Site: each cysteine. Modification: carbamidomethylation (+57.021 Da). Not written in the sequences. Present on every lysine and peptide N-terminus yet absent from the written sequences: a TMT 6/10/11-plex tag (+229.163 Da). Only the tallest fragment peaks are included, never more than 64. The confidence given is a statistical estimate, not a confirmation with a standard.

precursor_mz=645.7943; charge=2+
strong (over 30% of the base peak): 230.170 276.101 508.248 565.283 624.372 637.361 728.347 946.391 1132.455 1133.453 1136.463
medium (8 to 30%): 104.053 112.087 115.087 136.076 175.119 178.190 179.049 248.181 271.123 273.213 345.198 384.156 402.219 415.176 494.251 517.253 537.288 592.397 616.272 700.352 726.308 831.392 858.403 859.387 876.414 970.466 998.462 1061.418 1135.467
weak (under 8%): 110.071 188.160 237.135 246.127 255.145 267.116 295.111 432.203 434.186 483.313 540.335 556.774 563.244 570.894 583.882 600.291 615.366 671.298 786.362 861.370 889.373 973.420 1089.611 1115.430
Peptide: DGYYMRPC 0.99
Formula: C53[13C]4H84N13[15N]O16S2; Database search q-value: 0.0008; Organism: Homo sapiens
Peak labels: 104.053 (M immonium), 112.087 (R-17 immonium), 136.076 (Y immonium), 179.049 (y1), 230.170 (tag ion), 267.116 (internal YM-28), 276.101 (y2), 295.111 (internal YM), 345.198 (b1), 384.156 (internal GYY), 402.219 (b2), 415.176 (y3-17), 432.203 (y3), 508.248 (b6^2), 537.288 (a3), 556.774 (b7^2), 563.244 (y4), 565.283 (b3), 700.352 (a4), 726.308 (y5), 728.347 (b4), 831.392 (a5), 859.387 (b5), 889.373 (y6), 946.391 (y7), 998.462 (b6-17)

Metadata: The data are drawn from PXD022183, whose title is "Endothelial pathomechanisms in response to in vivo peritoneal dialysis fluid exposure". The analysed material came from Homo sapiens. Digestion: trypsin. How were the spectra acquired? On Q Exactive, using HCD.